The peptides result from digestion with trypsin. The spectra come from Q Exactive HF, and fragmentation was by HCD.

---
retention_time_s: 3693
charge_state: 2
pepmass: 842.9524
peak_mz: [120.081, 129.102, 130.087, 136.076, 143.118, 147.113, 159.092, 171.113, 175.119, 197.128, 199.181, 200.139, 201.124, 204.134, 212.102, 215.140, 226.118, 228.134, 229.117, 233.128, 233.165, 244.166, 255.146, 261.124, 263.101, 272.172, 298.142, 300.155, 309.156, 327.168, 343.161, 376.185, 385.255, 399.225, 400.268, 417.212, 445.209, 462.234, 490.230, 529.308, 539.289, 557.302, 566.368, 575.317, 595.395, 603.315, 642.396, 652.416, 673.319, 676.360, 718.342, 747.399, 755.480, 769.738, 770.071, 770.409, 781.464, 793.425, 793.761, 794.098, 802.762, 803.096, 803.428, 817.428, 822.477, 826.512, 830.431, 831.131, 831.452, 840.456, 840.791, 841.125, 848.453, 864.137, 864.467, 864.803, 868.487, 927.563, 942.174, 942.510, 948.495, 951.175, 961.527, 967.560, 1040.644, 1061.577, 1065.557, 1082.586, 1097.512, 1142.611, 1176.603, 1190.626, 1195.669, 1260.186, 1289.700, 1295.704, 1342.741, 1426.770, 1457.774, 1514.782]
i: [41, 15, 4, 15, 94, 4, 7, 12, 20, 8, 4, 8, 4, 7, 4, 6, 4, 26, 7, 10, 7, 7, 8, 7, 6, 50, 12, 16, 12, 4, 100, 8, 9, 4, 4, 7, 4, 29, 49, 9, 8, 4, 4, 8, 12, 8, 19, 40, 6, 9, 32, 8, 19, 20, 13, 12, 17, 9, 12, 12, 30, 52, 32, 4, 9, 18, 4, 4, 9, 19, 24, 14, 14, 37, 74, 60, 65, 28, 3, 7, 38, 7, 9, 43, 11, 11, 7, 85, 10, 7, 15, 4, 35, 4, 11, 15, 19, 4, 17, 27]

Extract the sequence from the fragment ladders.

The precursor ion (m/z 842.9524, charge 2+) has a neutral mass of 1683.890 Da.

y series, C-terminal end first, starting from the mass of water plus a proton (19.018):
y1 175.119: +156.101 = R
y2 272.172: +97.053 = P
y3 385.255: +113.083 = L/I
y5 595.395: +210.140 = a gap consistent with L/I + P
y6 652.416: +57.021 = G
y7 781.464: +129.048 = E
y8 868.487: +87.023 = S
y9 967.560: +99.073 = V
y10 1082.586: +115.026 = D
y11 1195.669: +113.083 = L/I
y12 1342.741: +147.072 = F
y13 1457.774: +115.033 = D
y14 1514.782: +57.008 = G
How far from the last y ion to MH+? 170.12 = L/I with the terminal +57.02

b series, reading in from the N-terminus, initial value a proton (1.007):
b1 171.113: +170.106 = L/I with the terminal +57.02
b2 228.134: +57.021 = G
b3 343.161: +115.027 = D
b4 490.230: +147.069 = F
b5 603.315: +113.085 = L/I
b6 718.342: +115.027 = D

What the steps support is (cam)-LGDFLDVSEG<210.140>LPR; they leave the rest open. Any L could be I.

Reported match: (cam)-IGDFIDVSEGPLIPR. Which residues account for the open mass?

210.140 = PL (calculated 210.137)
The peptide's calculated mass is 1683.883 Da.

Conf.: 90%
Ions assigned: 120.081 (immonium F); 143.118 (a1); 171.113 (b1); 175.119 (y1); 200.139 (a2); 201.124 (int ID-CO); 228.134 (b2); 229.117 (int ID); 255.146 (y2-NH3); 263.101 (int DF); 272.172 (y2); 343.161 (b3); 376.185 (int DFI); 385.255 (y3); 462.234 (a4); 490.230 (b4); 575.317 (a5); 595.395 (y5); 603.315 (b5); 652.416 (y6); 718.342 (b6); 781.464 (y7); 868.487 (y8); 967.560 (y9); 1065.557 (y10-NH3); 1082.586 (y10); 1195.669 (y11); 1342.741 (y12); 1457.774 (y13); 1514.782 (y14)